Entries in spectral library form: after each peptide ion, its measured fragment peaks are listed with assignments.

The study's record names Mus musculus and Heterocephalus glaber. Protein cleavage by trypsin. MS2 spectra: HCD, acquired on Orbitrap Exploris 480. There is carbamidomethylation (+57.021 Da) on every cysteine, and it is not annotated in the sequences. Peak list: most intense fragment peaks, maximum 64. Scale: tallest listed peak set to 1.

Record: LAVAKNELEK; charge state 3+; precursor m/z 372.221
[
	129.1021 0.80 y(1)-H2O
	130.0864 0.26 y(1)-NH3
	143.1181 0.58 internal AV-CO
	147.1129 0.21 y(1)
	157.1335 0.55 a(2)
	171.1138 0.20 internal AV
	185.1293 0.14 b(2)
	187.5904 0.11
	197.1283 0.14
	200.1420 0.10
	215.1401 0.32
	227.9237 0.40
	227.9559 1.00
	274.2065 0.11
	357.1758 0.14 internal NEL
	416.2311 0.40 y(7)²⁺
	465.7667 0.27 y(8)²⁺
	501.2856 0.22 y(9)²⁺
	632.3297 0.50 y(5)
	633.3156 0.12
	685.3483 0.19
	760.4150 0.47 y(6)
	831.4588 0.87 y(7)
	1134.5693 0.13
]
Est. probability: 99%

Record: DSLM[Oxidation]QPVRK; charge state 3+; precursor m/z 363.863
[
	115.0502 0.09
	126.4211 0.05
	127.1818 0.05
	130.0502 0.14
	142.5285 0.04
	147.1133 0.06 y(1)
	165.0698 0.11
	173.1287 0.16
	175.0716 0.39 a(2)
	180.1025 0.16
	203.0666 0.08 b(2)
	211.1078 0.05
	212.1039 0.06
	227.9266 0.24
	227.9594 0.27
	250.1706 0.05 y(4)²⁺
	261.1270 0.06 internal LM[Oxidation]
	276.1017 0.10 internal M[Oxidation]Q
	303.2146 0.10 y(2)
	305.1957 0.11
	305.6882 0.13 y(5)-NH3²⁺
	309.1609 0.05
	316.8460 0.05
	324.6770 0.06
	325.1814 0.10
	338.1984 0.07
	355.7210 0.17 y(6)-CH4SO²⁺
	370.2010 0.19
	371.2428 0.08
	387.7178 0.28 y(6)²⁺
	402.2794 0.06 y(3)
	412.2625 0.09 y(7)-CH4SO²⁺
	444.2587 0.11 y(7)²⁺
	444.7661 0.07
	499.3355 1.00 y(4)
	593.3470 0.06
	609.3800 0.06
	610.3697 0.18 y(5)-NH3
	627.3964 0.42 y(5)
	628.3899 0.07
	710.4328 0.12 y(6)-CH4SO
	774.4246 0.10 y(6)
]
Est. probability: 99%

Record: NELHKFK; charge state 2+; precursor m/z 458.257
[
	110.0717 0.19 imm. H
	120.0812 0.05 imm. F
	129.1024 1.00 y(1)-H2O
	130.0865 0.10 y(1)-NH3
	136.0756 0.06
	147.1134 0.20 y(1)
	155.0813 0.05
	197.1649 0.13
	199.0723 0.05
	215.3102 0.04
	216.0984 0.19 a(2)
	226.0818 0.06 b(2)-H2O
	227.9437 0.34
	230.1511 0.07
	244.0935 0.19 b(2)
	251.1523 0.07
	266.1613 0.15
	294.1480 0.13
	294.1837 0.09 y(2)
	357.1825 0.05
	379.2464 0.05 internal LHK
	380.1458 0.08
	392.2303 0.08 y(6)-H2O²⁺
	393.2149 0.11
	397.2237 0.07
	406.2272 0.10
	417.2260 0.11
	420.2219 0.06
	422.2769 0.13 y(3)
	425.7374 0.09
	441.2298 0.11
	449.2208 0.12
	449.7378 0.16
	482.4782 0.05
	522.2593 0.05
	526.3132 0.06 internal LHKF
	540.3358 0.05
	559.3334 0.23 y(4)
	560.3284 0.05
	583.2952 0.05
	604.3098 0.05
	605.3014 0.05 b(5)-NH3
	609.2903 0.43
	618.1832 0.06
	622.3318 0.07 b(5)
	672.4201 0.22 y(5)
	673.2885 0.35
	704.3640 0.06
	722.3713 0.29
	733.3665 0.08
	786.3726 0.17
	811.4423 0.07
]
Est. probability: 98%

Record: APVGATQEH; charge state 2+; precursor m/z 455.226
[
	110.0712 0.11 imm. H
	129.1025 0.12
	141.1025 0.45 a(2)
	146.6803 0.07
	156.0772 0.34 y(1)
	163.5629 0.08
	168.0825 0.07
	169.0980 0.44 b(2)
	169.1335 0.40
	184.8081 0.07
	185.0916 0.15
	213.0892 0.19
	227.9220 0.19
	227.9527 0.57
	267.1096 0.12 y(2)-H2O
	285.1208 0.18 y(2)
	349.7144 0.67
	356.8508 0.09
	402.2345 0.22
	406.2362 0.09
	419.7075 0.31 y(8)²⁺
	422.9901 0.09
	473.2710 0.17
	487.2165 0.09
	514.2309 0.12 y(4)
	642.2849 1.00 y(6)
	698.4192 0.44
	741.3526 0.57 y(7)
]
Est. probability: 99%

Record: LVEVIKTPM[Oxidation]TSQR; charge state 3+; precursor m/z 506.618
[
	120.0814 0.06
	129.1024 0.56
	175.1191 0.07 y(1)
	183.1131 0.05
	185.1332 0.03
	185.1651 1.00 a(2)
	201.1240 0.25 internal VE-CO
	211.1075 0.04 internal VE-H2O
	213.1597 0.32 b(2)
	227.9294 0.14
	227.9616 0.08
	229.1185 0.38 internal VE
	230.1499 0.03 internal KT
	242.1869 0.22 internal IK
	258.1469 0.03
	303.1776 0.02 y(2)
	328.1881 0.06 internal VEV
	336.1783 0.02 y(6)-CH4SO²⁺
	342.2038 0.14 b(3)
	343.2355 0.06 internal IKT
	368.1770 0.16 y(6)²⁺
	390.2097 0.05 y(3)
	409.6960 0.02 y(7)-H2O²⁺
	418.7000 0.06 y(7)²⁺
	441.7446 0.02
	442.3016 0.03 internal VIKT
	450.7513 0.03 y(8)-CH4SO²⁺
	451.2469 0.02
	473.7437 0.04 y(8)-H2O²⁺
	474.2358 0.03 y(4)-NH3
	482.7469 0.27 y(8)²⁺
	491.2615 0.09 y(4)
	499.2338 0.03
	509.3044 0.03
	530.2882 0.05 y(9)-H2O²⁺
	535.3235 0.02
	539.2902 0.14 y(9)²⁺
	544.7607 0.09
	553.3372 0.08
	571.3445 0.11
	579.8129 0.03
	588.8253 0.07 y(10)²⁺
	612.3416 0.09
	621.3519 0.11
	638.2946 0.06 y(5)
	644.3398 0.14 y(11)-H2O²⁺
	645.3259 0.03
	653.3478 0.23 y(11)²⁺
	670.8839 0.03 y(12)-CH4SO²⁺
	671.3479 0.53 y(6)-CH4SO
	702.8812 0.04 y(12)²⁺
	703.3931 0.03
	728.3685 0.05
	735.1790 0.03
	735.3463 0.73 y(6)
	754.3913 0.06
	772.3974 0.32 y(7)-CH4SO
	792.3712 0.05
	818.3854 0.06 y(7)-H2O
	836.3941 0.49 y(7)
	900.4930 0.27 y(8)-CH4SO
	964.4900 0.30 y(8)
	1013.5806 0.08 y(9)-CH4SO
	1077.5807 0.11 y(9)
]
Est. probability: 99%

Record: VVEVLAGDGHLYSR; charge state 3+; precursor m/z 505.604
[
	110.0715 0.22 imm. H
	111.9108 0.05
	129.1028 0.15
	130.0652 0.09
	130.0864 0.07
	132.0805 0.07
	136.0757 0.39 imm. Y
	144.7325 0.07
	147.1142 0.07
	171.1495 0.21 a(2)
	180.1013 0.06
	183.1480 0.05
	193.0980 0.16
	199.1459 0.05 b(2)
	201.1239 0.15
	218.1510 0.11
	227.9352 1.00
	227.9661 0.19
	229.1188 0.13
	263.0017 0.05
	263.4936 0.05
	270.1246 0.15
	325.2060 0.05
	328.1877 0.07 b(3)
	336.7862 0.05
	346.7752 0.05
	425.2152 0.08 y(3)
	428.2900 0.06
	488.2367 0.19 y(9)²⁺
	544.7773 0.07 y(10)²⁺
	612.2613 0.07
	691.7502 0.05
	716.2946 0.06
	732.3847 0.10 y(6)
	784.7346 0.06
	904.4215 0.18 y(8)
	905.4570 0.06
	975.4627 0.15 y(9)
	1088.5431 0.10 y(10)
	1209.8673 0.06
]
Est. probability: 99%